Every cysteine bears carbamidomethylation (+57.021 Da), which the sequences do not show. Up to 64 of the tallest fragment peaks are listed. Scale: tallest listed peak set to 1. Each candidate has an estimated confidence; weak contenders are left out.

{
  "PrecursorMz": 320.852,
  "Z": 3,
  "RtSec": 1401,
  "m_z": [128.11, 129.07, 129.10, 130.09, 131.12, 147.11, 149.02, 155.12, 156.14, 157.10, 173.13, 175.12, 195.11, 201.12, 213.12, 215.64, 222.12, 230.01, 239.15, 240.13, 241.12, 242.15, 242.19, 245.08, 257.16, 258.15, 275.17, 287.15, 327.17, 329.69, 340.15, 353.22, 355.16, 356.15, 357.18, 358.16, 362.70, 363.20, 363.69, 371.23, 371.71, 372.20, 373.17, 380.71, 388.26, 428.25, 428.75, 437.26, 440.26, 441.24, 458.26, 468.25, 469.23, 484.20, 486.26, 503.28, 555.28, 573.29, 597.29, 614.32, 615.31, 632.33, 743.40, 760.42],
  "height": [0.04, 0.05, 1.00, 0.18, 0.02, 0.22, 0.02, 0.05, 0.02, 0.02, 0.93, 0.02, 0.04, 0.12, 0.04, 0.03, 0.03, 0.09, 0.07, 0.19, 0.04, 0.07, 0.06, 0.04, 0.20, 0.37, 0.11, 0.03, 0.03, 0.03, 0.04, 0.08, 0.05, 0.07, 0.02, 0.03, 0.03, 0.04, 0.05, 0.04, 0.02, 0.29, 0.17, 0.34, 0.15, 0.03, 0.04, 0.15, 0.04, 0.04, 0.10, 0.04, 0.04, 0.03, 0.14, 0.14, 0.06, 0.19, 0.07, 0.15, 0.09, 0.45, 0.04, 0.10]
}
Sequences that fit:
1. SLKEDLQK - 0.80
2. SLKEDIQK - 0.15
Leucine and isoleucine cannot be told apart here.
Observed mass: 959.534 Da
Marked peaks (top candidate): y(1)-18 (129.10), y(1)-17 (130.09), y(1) (147.11), a(2) (173.13), b(2) (201.12), internal LQ (242.15), internal LK (242.19), internal ED (245.08), y(2)-18 (257.16), y(2)-17 (258.15), y(2) (275.17), b(5)(2+) (287.15), internal EDL-18 (340.15), internal KED-18 (355.16), internal DLQ (357.18), internal EDL (358.16), y(3)-17 (371.23), y(6)-18(2+) (371.71), y(6)-17(2+) (372.20), internal KED (373.17), y(6)(2+) (380.71), y(3) (388.26), y(7)-18(2+) (428.25), y(7)-17(2+) (428.75), y(7)(2+) (437.26), b(4)-18 (440.26), b(4)-17 (441.24), b(4) (458.26), y(4)-17 (486.26), y(4) (503.28), b(5)-18 (555.28), b(5) (573.29), y(5)-18 (614.32), y(5)-17 (615.31), y(5) (632.33), y(6)-17 (743.40), y(6) (760.42)

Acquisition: Origin (species): Homo sapiens. Digested with trypsin. Fragmentation technique: HCD.